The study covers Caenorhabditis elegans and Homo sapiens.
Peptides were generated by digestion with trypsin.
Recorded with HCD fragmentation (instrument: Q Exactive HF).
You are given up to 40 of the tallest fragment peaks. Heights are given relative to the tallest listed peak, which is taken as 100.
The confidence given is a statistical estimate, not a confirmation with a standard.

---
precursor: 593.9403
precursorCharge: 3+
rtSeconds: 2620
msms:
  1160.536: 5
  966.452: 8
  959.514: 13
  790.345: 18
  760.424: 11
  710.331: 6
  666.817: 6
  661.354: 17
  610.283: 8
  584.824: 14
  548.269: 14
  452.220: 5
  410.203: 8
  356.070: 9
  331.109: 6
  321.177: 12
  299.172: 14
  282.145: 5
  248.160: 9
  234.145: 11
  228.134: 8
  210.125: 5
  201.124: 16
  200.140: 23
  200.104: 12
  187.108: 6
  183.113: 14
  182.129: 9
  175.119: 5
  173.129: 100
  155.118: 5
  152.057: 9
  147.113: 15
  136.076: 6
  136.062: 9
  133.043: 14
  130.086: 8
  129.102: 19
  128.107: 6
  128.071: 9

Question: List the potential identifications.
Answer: {"TVC(cam)STAGHDQLSAMSSK": "high"}

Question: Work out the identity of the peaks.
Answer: 147.113: y1, 234.145: y2, 321.177: y3, 452.220: y4, 610.283: y6, 966.452: y9, 1160.536: y11, 666.817: y13^2, 710.331: y14^2, 790.345: y15^2, 201.124: b2, 129.102: y1-H2O, 130.086: y1-NH3, 183.113: b2-H2O, 173.129: a2, 133.043: immonium C(cam)
Looks chimeric with: QVAQVIGNETK (2+, m/z 593.83): 228.134: b2, 248.160: y2, 299.172: b3, 548.269: y5, 661.354: y6, 760.424: y7, 959.514: y9